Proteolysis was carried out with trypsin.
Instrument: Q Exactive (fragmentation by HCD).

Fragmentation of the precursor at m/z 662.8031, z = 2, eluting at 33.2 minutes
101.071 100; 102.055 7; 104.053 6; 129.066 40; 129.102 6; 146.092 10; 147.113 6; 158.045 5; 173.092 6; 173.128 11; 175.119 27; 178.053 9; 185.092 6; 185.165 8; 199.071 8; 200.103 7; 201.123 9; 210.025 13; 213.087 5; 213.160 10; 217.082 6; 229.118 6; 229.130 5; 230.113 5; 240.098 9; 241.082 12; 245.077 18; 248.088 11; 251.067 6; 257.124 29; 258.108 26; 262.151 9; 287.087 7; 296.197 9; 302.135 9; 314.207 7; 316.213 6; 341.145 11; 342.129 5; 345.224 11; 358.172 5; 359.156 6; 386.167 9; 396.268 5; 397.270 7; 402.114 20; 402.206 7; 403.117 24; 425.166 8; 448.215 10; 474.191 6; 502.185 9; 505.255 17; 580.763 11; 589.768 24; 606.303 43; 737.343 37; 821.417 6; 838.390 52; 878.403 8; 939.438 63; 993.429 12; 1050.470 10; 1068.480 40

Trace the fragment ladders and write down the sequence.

The precursor appears at m/z 662.8031 with charge 2+; its neutral mass is 1323.592 Da.

y ladder (C-terminus first), start = water + proton (19.018):
y1 175.119: +156.101 = R
y3 345.224: +170.105 = a gap, perhaps A + V, or G + L/I
y4 505.255: +160.031 = C(+57.02)
y5 606.303: +101.048 = T
y6 737.343: +131.040 = M
y7 838.390: +101.047 = T
y8 939.438: +101.048 = T
y9 1068.480: +129.042 = E
End of the y ladder to MH+: 256.12 = maybe Q + Q

b-ion ladder, read starting at the N-terminus, from a single proton (1.007):
b(n) 129.066: +128.059 = a gap, perhaps Q, or A + G
b(n) 257.124: +128.058 = Q
b(n) 386.167: +129.043 = E

Partial sequence: {128.059}QETTMTC(cam){170.105}R.

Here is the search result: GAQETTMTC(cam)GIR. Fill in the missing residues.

- GA: calculated 128.059, observed 128.059
- GI: calculated 170.106, observed 170.105
Whole peptide: calculated 1323.591 Da, measured 1323.592.

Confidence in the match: near certain
Interpreted peaks: 101.071: a2; 102.055: immonium E; 104.053: immonium M; 129.066: b2; 175.119: y1; 200.103: internal AQ; 229.130: a3; 230.113: internal QE-28; 240.098: b3-17; 257.124: b3; 258.108: internal QE; 341.145: internal QET-18; 345.224: y3; 358.172: a4; 359.156: internal QET; 386.167: b4; 505.255: y4; 589.768: y10-18^2+; 606.303: y5; 737.343: y6; 838.390: y7; 939.438: y8; 1050.470: y9-18; 1068.480: y9